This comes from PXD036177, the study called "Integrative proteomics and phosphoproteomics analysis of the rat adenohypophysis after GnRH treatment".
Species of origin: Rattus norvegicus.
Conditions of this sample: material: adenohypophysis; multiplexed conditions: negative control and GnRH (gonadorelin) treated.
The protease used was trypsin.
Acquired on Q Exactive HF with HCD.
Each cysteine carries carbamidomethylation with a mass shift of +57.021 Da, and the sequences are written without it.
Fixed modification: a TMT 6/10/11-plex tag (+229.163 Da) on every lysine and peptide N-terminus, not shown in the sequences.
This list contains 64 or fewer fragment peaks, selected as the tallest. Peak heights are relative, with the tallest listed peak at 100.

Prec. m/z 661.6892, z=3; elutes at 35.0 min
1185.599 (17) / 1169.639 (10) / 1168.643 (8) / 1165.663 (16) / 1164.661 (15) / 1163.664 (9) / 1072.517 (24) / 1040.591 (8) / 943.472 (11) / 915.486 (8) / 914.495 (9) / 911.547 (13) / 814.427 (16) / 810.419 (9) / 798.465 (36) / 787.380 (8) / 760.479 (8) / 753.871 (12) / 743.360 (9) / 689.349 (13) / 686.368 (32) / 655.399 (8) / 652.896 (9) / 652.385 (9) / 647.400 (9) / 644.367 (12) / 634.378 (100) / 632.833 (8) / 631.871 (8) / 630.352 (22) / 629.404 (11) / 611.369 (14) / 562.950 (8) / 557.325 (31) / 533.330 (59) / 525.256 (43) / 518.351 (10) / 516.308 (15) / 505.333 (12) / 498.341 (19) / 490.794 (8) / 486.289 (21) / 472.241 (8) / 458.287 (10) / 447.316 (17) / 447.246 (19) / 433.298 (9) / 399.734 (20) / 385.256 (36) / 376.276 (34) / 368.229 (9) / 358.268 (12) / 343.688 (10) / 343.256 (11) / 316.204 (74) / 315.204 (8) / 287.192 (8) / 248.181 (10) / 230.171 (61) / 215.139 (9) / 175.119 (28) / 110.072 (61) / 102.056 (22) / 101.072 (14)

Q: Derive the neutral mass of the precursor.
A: 1982.046 Da. Working: subtract the proton mass 1.00728 from the m/z, then multiply by 3.

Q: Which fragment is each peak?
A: 175.119 y1; 385.256 y3; 498.341 y4; 798.465 y6; 399.734 y6++; 911.547 y7; 1040.591 y8; 1169.639 y9; 486.289 b4; 557.325 b5; 686.368 b6; 814.427 b7; 943.472 b8; 1072.517 b9; 1185.599 b10; 743.360 b12++; 368.229 y3-NH3; 101.072 Imm-Q; 102.056 Imm-E; 110.072 Imm-H; 230.171 whole tag

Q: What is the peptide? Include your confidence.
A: AGGAAEQEELHYIPIR
ID confidence: very high

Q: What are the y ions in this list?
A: y1, y3, y4, y6, y7, y8 and y9.

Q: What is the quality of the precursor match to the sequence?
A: We calculate m/z 661.6881, so the error is +1.7 ppm.

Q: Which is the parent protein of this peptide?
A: Serine/threonine-protein kinase Nek9 (Nek9, A0A8I6AQL7), residues 40 to 55.

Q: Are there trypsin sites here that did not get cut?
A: None present.